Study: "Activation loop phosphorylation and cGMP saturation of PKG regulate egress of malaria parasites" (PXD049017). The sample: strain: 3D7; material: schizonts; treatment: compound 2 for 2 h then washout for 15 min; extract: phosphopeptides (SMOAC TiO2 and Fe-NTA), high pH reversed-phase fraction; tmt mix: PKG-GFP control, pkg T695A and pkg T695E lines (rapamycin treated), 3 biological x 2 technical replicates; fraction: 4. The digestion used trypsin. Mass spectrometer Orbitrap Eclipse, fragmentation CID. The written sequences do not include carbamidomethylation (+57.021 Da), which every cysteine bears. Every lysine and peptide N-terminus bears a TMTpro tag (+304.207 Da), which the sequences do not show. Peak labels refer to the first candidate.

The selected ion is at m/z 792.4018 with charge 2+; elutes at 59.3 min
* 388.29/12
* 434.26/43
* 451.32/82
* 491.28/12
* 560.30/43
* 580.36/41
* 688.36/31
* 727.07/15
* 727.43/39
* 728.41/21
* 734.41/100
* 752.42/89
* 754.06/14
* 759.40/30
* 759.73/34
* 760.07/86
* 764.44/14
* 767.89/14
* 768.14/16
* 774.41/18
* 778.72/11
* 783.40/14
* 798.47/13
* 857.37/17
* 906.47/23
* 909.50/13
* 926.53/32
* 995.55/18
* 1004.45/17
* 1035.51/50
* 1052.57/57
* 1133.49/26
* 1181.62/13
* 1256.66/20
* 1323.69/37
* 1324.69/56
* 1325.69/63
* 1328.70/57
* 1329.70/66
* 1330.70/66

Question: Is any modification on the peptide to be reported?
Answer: Yep: phosphorylation on S3.

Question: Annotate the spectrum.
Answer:
| m/z | ion |
|---|---|
| 434.26 | b(1) |
| 451.32 | y(1) |
| 491.28 | b(2) |
| 560.30 | b(3)-98 |
| 580.36 | y(2) |
| 688.36 | b(4)-98 |
| 727.43 | y(3) |
| 759.40 | b(5)-98 |
| 783.40 | precursor-18^2 |
| 798.47 | y(4) |
| 857.37 | b(5) |
| 906.47 | b(6)-98 |
| 909.50 | y(5)-17 |
| 926.53 | y(5) |
| 995.55 | y(6)-98 |
| 1004.45 | b(6) |
| 1035.51 | b(7)-98 |
| 1052.57 | y(7)-98 |
| 1133.49 | b(7) |

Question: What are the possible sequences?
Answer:
1. EGS[+79.9663]QAFEK	0.99

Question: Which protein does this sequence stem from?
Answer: Protein KRI1, putative (PF3D7_0825500, Q8IB88), residues 213 to 220.

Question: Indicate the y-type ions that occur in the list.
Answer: y1, y2, y3, y4 and y5.

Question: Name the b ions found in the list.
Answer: b1, b2, b5, b6 and b7.